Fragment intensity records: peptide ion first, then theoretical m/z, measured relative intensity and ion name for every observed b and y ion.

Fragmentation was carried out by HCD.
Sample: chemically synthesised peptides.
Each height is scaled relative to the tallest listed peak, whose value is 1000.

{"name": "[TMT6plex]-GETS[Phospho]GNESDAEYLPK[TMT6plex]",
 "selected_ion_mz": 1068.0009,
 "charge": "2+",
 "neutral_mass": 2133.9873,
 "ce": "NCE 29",
 "ions": [[287.192, 20, "b1"], [376.276, 90, "y1"], [416.234, 90, "b2"], [473.328, 1000, "y2"], [517.282, 50, "b3"], [586.413, 140, "y3"], [684.280, 10, "b4"], [749.476, 80, "y4"], [855.345, 20, "b6"], [878.518, 30, "y5"], [949.556, 180, "y6"], [984.387, 30, "b7"], [1064.583, 20, "y7"], [1151.615, 50, "y8"], [1186.446, 80, "b9"], [1280.657, 20, "y9"], [1386.526, 30, "b11"], [1549.589, 30, "b12"], [1662.673, 70, "b13"]]}

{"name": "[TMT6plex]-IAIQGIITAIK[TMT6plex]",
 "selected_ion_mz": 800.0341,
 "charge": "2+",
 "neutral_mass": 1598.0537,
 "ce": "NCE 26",
 "ions": [[343.254, 840, "b1"], [376.276, 920, "y1"], [414.291, 680, "b2"], [489.360, 420, "y2"], [527.375, 1000, "b3"], [560.397, 380, "y3"], [655.434, 810, "b4"], [661.445, 650, "y4"], [712.456, 280, "b5"], [774.529, 790, "y5"], [825.540, 780, "b6"], [887.613, 180, "y6"], [938.624, 550, "b7"], [944.634, 910, "y7"], [1039.671, 350, "b8"], [1072.693, 840, "y8"], [1110.708, 260, "b9"], [1185.777, 420, "y9"], [1223.792, 470, "b10"], [1256.814, 820, "y10"]]}

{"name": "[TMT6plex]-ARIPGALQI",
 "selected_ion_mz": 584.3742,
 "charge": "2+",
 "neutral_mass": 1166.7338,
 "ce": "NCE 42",
 "ions": [[132.102, 275, "y1"], [260.160, 214, "y2"], [301.207, 122, "b1"], [334.226, 51, "b4++"], [362.737, 377, "b5++"], [373.245, 20, "y3"], [398.256, 1000, "b6++"], [454.798, 561, "b7++"], [457.308, 510, "b2"], [518.827, 459, "b8++"], [570.393, 102, "b3"], [598.356, 153, "y6"], [711.440, 10, "y7"], [724.467, 204, "b5"], [795.504, 510, "b6"], [867.541, 20, "y8"], [908.588, 224, "b7"], [1036.646, 31, "b8"]]}

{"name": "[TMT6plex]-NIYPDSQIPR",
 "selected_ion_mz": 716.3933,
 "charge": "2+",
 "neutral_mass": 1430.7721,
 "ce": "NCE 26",
 "ions": [[175.119, 30, "y1"], [272.172, 110, "y2"], [344.213, 180, "b1"], [457.297, 250, "b2"], [600.346, 1000, "y5"], [620.361, 320, "b3"], [812.426, 270, "y7"], [832.440, 800, "b5"], [975.489, 210, "y8"], [1047.531, 80, "b7"], [1088.573, 90, "y9"], [1160.615, 150, "b8"]]}